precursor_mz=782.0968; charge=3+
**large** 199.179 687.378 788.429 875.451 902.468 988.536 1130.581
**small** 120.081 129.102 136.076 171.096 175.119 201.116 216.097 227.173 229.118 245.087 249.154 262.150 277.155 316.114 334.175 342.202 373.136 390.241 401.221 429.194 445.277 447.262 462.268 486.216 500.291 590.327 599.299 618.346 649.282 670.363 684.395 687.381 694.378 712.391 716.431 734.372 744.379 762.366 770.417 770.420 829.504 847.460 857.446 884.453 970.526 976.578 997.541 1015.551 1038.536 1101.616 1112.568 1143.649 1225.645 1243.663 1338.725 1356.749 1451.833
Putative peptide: LLDEAGIYLILDLNTPGASISR (confident)
Mods: none; Molecular formula: C105H174N26O34; Error: -0.0 ppm; Matched intensity: 79%; Backbone bonds with an ion: 16 of 21; Measured neutral mass: 2343.269 Da
Matched peaks:
y7 687.378
y9 902.468
a2 199.179
b8 875.451
y8 788.429
y11 1130.581
b9 988.536
y12-H2O 1225.645
y9-H2O 884.453
y6 590.327
y12 1243.663
y10 1015.551
Imm-Y 136.076
b2 227.173
y10-H2O 997.541
b3 342.202
y11-H2O 1112.568
b7 712.391
y13-H2O 1338.725
b6 599.299
b10 1101.616
int DEA 316.114
int IY 277.155
int LD 229.118
int GIY 334.175
int IYL 390.241
int DEAG 373.136
b8-H2O 857.446
y4 462.268
y1 175.119
a7 684.395
int GIYL 447.262
a8 847.460
y2 262.150
int NT 216.097
b9-H2O 970.526
y13 1356.749
y8-H2O 770.417
y14-H2O 1451.833
b7-H2O 694.378

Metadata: The enzyme used for digestion was trypsin.